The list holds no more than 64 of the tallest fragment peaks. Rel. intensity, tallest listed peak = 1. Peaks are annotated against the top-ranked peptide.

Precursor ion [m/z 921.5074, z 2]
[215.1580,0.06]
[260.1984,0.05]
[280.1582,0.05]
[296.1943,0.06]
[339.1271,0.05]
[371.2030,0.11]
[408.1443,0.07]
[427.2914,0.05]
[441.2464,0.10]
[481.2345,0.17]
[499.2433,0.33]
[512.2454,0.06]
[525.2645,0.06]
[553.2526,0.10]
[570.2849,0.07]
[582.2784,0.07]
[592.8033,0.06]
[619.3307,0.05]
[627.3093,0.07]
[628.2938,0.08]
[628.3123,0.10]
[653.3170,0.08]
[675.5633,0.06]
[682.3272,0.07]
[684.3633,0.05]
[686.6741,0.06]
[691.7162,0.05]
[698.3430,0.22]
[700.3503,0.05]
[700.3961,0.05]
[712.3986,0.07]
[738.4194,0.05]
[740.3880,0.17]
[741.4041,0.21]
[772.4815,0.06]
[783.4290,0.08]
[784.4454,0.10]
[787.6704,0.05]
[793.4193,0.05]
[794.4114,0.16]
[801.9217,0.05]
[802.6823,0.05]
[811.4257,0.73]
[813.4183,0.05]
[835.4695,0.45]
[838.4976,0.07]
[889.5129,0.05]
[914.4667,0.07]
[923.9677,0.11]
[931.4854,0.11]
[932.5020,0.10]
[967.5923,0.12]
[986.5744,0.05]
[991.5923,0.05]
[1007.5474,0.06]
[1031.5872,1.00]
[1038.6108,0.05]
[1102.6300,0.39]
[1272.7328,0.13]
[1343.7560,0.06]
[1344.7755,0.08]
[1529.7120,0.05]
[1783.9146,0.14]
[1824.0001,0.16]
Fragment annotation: 738.4194 (y6) | 835.4695 (y7) | 1031.5872 (y9) | 1102.6300 (y10) | 1272.7328 (y12) | 1343.7560 (y13) | 499.2433 (b5) | 570.2849 (b6) | 627.3093 (b7) | 740.3880 (b8) | 811.4257 (b9) | 1007.5474 (b11) | 967.5923 (y9-CH4SO) | 481.2345 (b5-H2O) | 553.2526 (b6-NH3) | 793.4193 (b9-H2O) | 712.3986 (a8) | 783.4290 (a9) | 889.5129 (precursor-CH4SO^2)
Peptide matches:
- AGLQEAGLAPVPM[Oxidation]IIFAK, probability 0.90
Modifications: oxidation on M13
Formula: C85H140N20O23S
Monoisotopic mass: 1841.0121 Da
Error: -6.4 ppm
Intensity explained: 53%
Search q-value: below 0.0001
Protein: Uroporphyrinogen decarboxylase (UROD, A0AAA9RWR1)
Position in protein: 246-263
Protein's organism: Bos taurus
Measured neutral mass: 1841.000 Da
Order not shown by the fragments: A1-E5, P10-V11, M13-K18

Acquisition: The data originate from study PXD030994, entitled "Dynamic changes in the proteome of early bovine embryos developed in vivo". The sample was prepared from Bos taurus. Conditions of this sample: strain: Holstein (donor dams); material: pooled embryos; setting: developed in vivo; time: 8-12 cell stage. The peptides come from proteins digested with trypsin. Which instrument? timsTOF Pro.